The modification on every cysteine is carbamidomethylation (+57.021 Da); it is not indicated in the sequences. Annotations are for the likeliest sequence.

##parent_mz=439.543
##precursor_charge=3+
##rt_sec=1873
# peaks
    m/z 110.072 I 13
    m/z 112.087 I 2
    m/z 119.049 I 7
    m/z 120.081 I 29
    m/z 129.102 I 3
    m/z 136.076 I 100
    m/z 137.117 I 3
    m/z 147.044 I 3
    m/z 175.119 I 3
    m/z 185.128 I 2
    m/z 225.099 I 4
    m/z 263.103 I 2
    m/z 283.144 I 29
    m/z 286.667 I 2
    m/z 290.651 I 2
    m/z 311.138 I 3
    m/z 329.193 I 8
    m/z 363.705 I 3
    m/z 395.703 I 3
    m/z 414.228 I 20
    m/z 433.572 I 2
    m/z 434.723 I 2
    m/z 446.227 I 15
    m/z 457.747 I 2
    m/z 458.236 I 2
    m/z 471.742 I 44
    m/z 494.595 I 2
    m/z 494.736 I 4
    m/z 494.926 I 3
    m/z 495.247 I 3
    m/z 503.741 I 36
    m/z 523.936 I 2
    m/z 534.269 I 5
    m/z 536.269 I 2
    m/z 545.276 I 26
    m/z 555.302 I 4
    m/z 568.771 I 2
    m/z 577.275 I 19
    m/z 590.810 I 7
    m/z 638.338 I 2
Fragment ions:
- immonium R-NH3, 112.087
- immonium F, 120.081
- immonium Y, 136.076
- y1, 175.119
- internal FD, 263.103
- a2, 283.144
- y5^2, 286.667
- b2, 311.138
- y3, 329.193
- y7-CH4SO^2, 363.705
- y7^2, 395.703
- y8-CH4SO^2, 414.228
- y8^2, 446.227
- y9-CH4SO^2, 471.742
- y9-H2O^2, 494.736
- y9^2, 503.741
- y10-CH4SO^2, 545.276
- y5-NH3, 555.302
- y10^2, 577.275
Rank 1: YFDTAM[Oxidation]SRPGR, confident
Modifications: oxidation on M6
Molecular formula: C56H85N17O18S
Calculated mass: 1315.5979 Da
Bonds covered: 7 of 10
Neutral mass: 1315.607 Da

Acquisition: The biological source of the sample is Homo sapiens. Experimental condition: material: cells; extract: HLA class I bound peptides (immunoprecipitation); method: Q Exactive. For these spectra the fragmentation method was HCD.